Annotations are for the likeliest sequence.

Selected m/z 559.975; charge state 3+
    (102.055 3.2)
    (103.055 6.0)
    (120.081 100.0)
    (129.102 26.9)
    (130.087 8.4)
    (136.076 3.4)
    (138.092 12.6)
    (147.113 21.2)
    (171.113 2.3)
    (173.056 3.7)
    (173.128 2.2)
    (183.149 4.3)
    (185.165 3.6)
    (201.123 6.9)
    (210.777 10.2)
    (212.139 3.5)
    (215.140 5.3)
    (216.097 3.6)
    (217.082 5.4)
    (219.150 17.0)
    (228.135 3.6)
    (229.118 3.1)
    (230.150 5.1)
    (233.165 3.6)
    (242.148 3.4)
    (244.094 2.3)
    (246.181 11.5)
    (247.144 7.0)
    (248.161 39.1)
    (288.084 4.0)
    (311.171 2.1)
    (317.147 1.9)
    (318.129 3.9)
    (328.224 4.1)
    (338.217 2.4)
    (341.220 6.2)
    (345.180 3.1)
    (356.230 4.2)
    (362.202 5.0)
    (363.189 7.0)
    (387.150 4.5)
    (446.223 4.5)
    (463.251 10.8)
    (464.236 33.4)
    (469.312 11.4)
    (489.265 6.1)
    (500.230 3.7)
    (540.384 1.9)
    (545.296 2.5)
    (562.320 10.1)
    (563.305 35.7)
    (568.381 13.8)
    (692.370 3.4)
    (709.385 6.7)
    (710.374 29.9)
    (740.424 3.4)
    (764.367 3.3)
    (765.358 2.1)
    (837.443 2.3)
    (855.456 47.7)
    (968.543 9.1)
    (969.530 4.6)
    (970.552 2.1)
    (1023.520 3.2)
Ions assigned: 120.081 imm. F, 129.102 y1-H2O, 130.087 y1-NH3, 147.113 y1, 173.056 internal GD, 173.128 internal VT-CO, 201.123 internal VT, 217.082 internal TN(deam), 219.150 internal FV-CO, 228.135 internal VQ, 229.118 internal DL, 230.150 y2-H2O, 242.148 internal QL, 247.144 internal FV, 248.161 y2, 288.084 internal GDD, 318.129 internal TN(deam)T, 338.217 b3-H2O, 341.220 internal VQL, 345.180 y3-H2O, 356.230 b3, 362.202 b7-NH3²⁺, 363.189 y3, 387.150 internal VGDD, 446.223 y4-H2O, 464.236 y4, 469.312 b4, 540.384 a5, 545.296 y5-H2O, 563.305 y5, 568.381 b5, 710.374 y6, 740.424 b7, 837.443 b8-H2O, 855.456 b8, 968.543 b9
Best hit: KVQLVGDDLFVTN(deam)TK, almost certain, 99%
Calculated mass: 1676.8985 Da
Cleavages seen: 11 of 14
Protein: Enolase (eno, P37869)
Location: 308-322
Species: Bacillus subtilis
Neutral mass: 1676.903 Da
Order not shown by the fragments: K1-Q3, G6-D7

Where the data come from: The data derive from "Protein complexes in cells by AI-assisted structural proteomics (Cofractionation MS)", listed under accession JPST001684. The specimen is from Bacillus subtilis subsp. subtilis str. 168. Experimental condition: strain: 168. Protease for the digest: trypsin. Acquired on Q Exactive.